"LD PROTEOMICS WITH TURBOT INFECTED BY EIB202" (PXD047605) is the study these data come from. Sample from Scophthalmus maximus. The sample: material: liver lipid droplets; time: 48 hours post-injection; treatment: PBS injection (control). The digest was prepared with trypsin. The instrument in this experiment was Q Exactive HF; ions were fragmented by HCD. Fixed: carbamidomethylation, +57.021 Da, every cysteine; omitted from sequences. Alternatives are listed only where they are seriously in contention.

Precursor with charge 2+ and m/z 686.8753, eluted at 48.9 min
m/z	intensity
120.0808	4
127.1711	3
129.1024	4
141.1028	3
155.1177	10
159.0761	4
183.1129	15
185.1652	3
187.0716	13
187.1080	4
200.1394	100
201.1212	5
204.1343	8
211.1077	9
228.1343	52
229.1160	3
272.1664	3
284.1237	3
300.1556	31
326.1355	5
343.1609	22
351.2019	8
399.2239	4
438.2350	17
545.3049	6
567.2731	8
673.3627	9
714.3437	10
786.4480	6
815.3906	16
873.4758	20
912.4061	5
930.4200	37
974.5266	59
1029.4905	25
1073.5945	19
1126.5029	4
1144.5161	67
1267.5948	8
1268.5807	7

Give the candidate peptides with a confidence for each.
DALVTSLQEQLR
Probability correct: 99%

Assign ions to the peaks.
y4+: 545.30
y5+: 673.36
y6+: 786.45
y7+: 873.48
y8+: 974.53
y9+: 1073.59
b2+: 187.07
b3+: 300.16
b4+: 399.22
a2+: 159.08
Probable co-eluting peptide: NLDVDTFESFGK, 2+, precursor 686.32. Ions: y2+ 204.13, b2+ 228.13, b3+ 343.16, y3+ 351.20, y4+ 438.24, y5+ 567.27, y6+ 714.34, y7+ 815.39, y8+ 930.42, y9+ 1029.49, y10+ 1144.52